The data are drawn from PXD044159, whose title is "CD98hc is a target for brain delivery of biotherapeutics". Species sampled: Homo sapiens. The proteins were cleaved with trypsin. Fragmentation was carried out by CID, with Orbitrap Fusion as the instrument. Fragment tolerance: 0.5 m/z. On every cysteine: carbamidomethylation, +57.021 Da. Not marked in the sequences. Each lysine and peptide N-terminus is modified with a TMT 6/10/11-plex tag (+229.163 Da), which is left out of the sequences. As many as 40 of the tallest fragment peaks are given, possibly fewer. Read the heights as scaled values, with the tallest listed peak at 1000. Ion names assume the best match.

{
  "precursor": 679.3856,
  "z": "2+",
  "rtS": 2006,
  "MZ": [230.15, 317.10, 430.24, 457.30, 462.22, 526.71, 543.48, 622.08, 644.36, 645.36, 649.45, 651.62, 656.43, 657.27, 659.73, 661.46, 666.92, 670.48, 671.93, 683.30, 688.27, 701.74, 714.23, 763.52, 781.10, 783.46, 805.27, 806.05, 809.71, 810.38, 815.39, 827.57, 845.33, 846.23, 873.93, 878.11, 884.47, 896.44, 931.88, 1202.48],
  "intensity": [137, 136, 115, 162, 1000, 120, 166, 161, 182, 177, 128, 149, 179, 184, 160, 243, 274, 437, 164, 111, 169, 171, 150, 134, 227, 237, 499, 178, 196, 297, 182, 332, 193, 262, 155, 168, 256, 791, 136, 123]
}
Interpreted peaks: y4 (462.22) | y6 +HD (714.23) | y7 +T (815.39) | b1 +S (317.10) | b2 +I (430.24) | b4 +LT (644.36) | b6 +HD (896.44) | b5-18 (763.52) | precursor-18^2+ (670.48)
Candidate sequences:
- SILTHDSSIR (0.99)
Mods: only the fixed ones
Molecular formula: C55[13C]4H101N16[15N]O19
Precursor error: +0.2 ppm
Backbone bonds with an ion: 5 of 9
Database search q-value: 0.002
Protein's organism: Homo sapiens
Cleavage: one end was not made by the enzyme